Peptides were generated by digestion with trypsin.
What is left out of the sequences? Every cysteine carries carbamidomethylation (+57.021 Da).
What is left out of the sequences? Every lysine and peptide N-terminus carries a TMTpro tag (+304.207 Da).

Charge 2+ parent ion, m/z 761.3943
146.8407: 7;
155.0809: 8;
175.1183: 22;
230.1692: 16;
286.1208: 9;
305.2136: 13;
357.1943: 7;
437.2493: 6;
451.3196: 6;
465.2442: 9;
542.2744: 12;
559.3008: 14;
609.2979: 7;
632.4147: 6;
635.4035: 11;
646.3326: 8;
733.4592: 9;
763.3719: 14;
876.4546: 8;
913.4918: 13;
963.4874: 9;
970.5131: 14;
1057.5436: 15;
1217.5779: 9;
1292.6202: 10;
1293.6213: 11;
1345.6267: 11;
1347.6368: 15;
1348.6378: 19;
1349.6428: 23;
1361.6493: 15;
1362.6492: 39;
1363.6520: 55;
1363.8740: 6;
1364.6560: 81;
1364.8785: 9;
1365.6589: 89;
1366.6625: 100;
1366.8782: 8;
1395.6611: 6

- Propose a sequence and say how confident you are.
  1. CSGPGLSPGMVR (firm, 99%)

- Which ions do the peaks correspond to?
  175.1183 is y(1); 1057.5436 is y(11); 763.3719 is b(5); 559.3008 is y(5); 970.5131 is y(10); 913.4918 is y(9); 305.2136 is tag ion; 542.2744 is y(5)-NH3; 465.2442 is b(1); 286.1208 is int PGM; 963.4874 is b(7); 646.3326 is y(6); 876.4546 is b(6); 609.2979 is b(3); 437.2493 is a(1)